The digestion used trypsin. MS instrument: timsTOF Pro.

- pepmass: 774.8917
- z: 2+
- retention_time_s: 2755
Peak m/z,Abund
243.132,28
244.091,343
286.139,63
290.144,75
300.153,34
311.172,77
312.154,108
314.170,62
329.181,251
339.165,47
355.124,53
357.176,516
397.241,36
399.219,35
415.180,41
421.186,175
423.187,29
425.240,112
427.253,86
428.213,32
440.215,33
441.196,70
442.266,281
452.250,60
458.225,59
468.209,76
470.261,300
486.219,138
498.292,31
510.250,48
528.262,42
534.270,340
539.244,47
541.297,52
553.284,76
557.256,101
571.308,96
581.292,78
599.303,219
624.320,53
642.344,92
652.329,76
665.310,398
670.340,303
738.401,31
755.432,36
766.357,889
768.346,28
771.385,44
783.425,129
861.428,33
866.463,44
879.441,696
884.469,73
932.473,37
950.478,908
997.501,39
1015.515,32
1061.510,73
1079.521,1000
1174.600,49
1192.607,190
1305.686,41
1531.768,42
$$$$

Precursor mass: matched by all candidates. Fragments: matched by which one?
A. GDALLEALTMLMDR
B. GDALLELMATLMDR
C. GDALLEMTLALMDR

Answer: A

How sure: near certain
Peaks accounted for: 1079.521 y9+, 950.478 y8+, 766.357 y6+, 879.441 y7+, 357.176 b4+, 665.310 y5+, 244.091 b3+, 534.270 y4+, 670.340 b7+, 470.261 b5+, 442.266 a5+, 329.181 a4+, 599.303 b6+, 1192.607 y10+, 421.186 y3+, 783.425 b8+, 571.308 a6+, 642.344 a7+, 427.253 int(ALLE), 581.292 b6-H2O+, 652.329 b7-H2O+, 290.144 y2+, 884.469 b9+, 1061.510 y9-H2O+, 314.170 int(LEA), 452.250 b5-H2O+, 1174.600 y10-H2O+, 339.165 b4-H2O+, 866.463 b9-H2O+, 1305.686 y11+, 997.501 b10-H2O+, 932.473 y8-H2O+, 755.432 a8+, 300.153 int(DAL), 861.428 y7-H2O+, 1015.515 b10+, 243.132 int(LE)